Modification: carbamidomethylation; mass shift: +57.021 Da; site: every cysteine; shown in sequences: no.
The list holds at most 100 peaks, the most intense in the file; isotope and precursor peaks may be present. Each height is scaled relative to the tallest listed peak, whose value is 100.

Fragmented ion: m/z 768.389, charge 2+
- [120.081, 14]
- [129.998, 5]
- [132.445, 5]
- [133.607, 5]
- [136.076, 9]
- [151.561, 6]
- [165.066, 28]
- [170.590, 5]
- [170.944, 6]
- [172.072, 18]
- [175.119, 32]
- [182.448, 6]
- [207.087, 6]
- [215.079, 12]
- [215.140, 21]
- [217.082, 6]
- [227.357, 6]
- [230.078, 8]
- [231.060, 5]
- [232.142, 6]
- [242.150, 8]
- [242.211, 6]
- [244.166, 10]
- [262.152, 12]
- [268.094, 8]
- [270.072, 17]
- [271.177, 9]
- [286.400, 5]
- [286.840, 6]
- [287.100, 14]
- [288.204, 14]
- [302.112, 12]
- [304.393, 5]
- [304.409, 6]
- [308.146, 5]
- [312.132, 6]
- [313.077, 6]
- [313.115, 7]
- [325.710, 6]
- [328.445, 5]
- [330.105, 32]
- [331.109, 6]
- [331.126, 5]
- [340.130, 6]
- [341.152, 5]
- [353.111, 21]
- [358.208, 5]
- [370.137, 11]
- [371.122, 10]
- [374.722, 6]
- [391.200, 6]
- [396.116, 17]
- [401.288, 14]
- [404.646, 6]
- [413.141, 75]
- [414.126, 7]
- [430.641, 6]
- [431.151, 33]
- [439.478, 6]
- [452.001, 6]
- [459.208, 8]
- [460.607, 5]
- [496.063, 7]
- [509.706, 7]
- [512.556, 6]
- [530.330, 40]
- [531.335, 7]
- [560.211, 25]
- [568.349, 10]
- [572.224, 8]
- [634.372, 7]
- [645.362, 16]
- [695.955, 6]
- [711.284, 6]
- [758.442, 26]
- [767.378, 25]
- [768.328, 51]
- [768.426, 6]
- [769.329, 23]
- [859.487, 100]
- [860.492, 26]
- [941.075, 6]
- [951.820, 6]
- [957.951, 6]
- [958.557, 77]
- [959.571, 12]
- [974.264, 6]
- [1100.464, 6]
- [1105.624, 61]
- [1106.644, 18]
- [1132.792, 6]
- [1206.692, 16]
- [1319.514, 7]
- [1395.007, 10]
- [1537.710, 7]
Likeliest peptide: (carb)-GNDTFVTLDEILR, 99%
Chemical formula: C66H106N18O24
Calculated monoisotopic mass: 1534.7627 Da
Bond coverage: 11 of 12
Source protein: Double-strand break repair protein MRE11 (MRE11, P49959)
Neutral mass: 1534.763 Da
Residues whose order the peaks leave open: G1-N2
Interpreted peaks: 120.08 Imm-F, 175.12 y1, 215.08 b2, 215.14 int. TL, 217.08 int. DT, 230.08 int. ND, 271.18 y2-NH3, 288.20 y2, 302.11 a3, 313.08 b3-NH3, 313.12 int. NDT-H2O, 330.11 b3, 331.11 b3 13C, 331.13 int. NDT, 401.29 y3, 413.14 b4-H2O, 414.13 b4-NH3, 431.15 b4, 459.21 int. TLDE, 530.33 y4, 531.34 y4 13C, 560.21 b5-H2O, 645.36 y5, 758.44 y6, 859.49 y7, 860.49 y7 13C, 958.56 y8, 1105.62 y9

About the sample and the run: The specimen is from Homo sapiens. Sample details: clinical group: histologically normal; time: adult; material: monocytes; extract: basic reversed-phase peptide fractionation; method: basic reversed-phase fractionation, LTQ Orbitrap Elite; fraction: 27. For digestion, trypsin was used. The fragments were produced by HCD.